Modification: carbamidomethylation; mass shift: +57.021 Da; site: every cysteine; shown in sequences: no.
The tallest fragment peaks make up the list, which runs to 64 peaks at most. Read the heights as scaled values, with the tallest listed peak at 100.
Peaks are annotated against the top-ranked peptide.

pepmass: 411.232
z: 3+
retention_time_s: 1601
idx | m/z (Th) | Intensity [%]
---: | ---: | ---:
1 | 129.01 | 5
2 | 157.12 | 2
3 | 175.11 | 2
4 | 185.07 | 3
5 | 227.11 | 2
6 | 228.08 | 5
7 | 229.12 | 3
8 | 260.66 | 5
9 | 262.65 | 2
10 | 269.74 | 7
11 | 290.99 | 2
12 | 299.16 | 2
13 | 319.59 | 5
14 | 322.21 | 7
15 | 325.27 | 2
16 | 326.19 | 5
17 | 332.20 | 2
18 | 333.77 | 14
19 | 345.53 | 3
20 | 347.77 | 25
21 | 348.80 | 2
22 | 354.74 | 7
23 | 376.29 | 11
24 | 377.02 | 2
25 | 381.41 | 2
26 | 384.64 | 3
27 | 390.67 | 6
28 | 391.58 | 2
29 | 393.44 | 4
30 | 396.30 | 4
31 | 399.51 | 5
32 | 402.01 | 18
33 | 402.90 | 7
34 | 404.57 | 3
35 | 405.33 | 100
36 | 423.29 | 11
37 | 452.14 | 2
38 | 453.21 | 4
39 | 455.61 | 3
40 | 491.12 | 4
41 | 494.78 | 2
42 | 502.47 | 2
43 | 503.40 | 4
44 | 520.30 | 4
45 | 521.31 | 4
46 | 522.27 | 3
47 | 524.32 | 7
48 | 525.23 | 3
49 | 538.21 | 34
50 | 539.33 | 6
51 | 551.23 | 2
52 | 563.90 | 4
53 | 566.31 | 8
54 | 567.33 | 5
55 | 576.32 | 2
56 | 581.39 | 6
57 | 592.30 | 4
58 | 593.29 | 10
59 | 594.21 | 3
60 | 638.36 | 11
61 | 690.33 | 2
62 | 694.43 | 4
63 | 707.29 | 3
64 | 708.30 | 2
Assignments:
  175.11 y1
  423.29 y3
  538.21 y4
  354.74 y6^2
  453.21 b5
  524.32 b6
  262.65 b6^2
  581.39 b7
  694.43 b8
  347.77 b8^2
  157.12 y1-H2O
  525.23 b6+i
  539.33 y4+i
Shortlist: {"KPGGIAGLDTFR": 0.99}
Modified residues: none
Elemental formula: C55H90N16O16
Explained intensity: 25%
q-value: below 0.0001
Observed mass: 1230.674 Da

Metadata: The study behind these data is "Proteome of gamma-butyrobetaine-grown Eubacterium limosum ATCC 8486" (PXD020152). Source species: Eubacterium limosum. Digestion protease: trypsin. The experiment used Orbitrap Fusion as its mass spectrometer. Fragment m/z values are accurate only to about 0.5.